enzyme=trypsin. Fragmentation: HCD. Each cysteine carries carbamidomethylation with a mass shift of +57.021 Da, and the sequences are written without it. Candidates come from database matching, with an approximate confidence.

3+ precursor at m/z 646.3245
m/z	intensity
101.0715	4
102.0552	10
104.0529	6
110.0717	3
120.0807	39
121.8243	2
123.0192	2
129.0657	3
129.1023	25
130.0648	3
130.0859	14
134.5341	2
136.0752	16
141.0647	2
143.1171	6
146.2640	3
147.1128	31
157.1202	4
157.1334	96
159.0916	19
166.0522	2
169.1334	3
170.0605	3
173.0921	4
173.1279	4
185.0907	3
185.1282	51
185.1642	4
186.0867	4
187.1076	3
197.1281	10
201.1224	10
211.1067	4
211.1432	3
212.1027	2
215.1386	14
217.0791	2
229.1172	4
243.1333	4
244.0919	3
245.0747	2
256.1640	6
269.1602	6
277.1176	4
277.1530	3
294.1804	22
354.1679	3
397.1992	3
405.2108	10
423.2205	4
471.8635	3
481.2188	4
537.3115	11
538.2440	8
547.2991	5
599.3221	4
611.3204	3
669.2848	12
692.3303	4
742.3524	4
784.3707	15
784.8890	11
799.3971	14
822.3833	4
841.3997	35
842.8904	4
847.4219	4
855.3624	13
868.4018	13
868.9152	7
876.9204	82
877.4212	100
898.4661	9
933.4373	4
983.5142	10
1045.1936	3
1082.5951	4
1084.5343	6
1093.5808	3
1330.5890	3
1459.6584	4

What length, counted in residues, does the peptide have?
Residues: 17.

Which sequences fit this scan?
ALANSVRAAEVWMDEFK
ID confidence: 99%
Other candidates: none

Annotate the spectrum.
147.1128 is y1; 294.1804 is y2; 423.2205 is y3; 538.2440 is y4; 669.2848 is y5; 855.3624 is y6; 784.3707 is y13++; 841.3997 is y14++; 876.9204 is y15++; 185.1282 is b2; 256.1640 is b3; 983.5142 is b10; 1082.5951 is b11; 822.3833 is b15++; 129.1023 is y1-H2O; 130.0859 is y1-NH3; 277.1530 is y2-NH3; 405.2108 is y3-H2O; 868.4018 is y15-NH3++; 157.1334 is a2; 186.0867 is AN internal; 187.1076 is SV internal; 201.1224 is EV-CO internal; 211.1067 is EV-H2O internal; 217.0791 is DE-CO internal; 229.1172 is EV internal; 245.0747 is DE internal; 277.1176 is EF internal; 102.0552 is immonium E; 104.0529 is immonium M; 120.0807 is immonium F; 159.0916 is immonium W; 877.4212 is y15++ isotope

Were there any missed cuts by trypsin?
No cut occurred after R7, so the count is 1.

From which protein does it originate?
Polypeptide N-acetylgalactosaminyltransferase 12 (GALNT12, Q8IXK2), residues 376 to 392.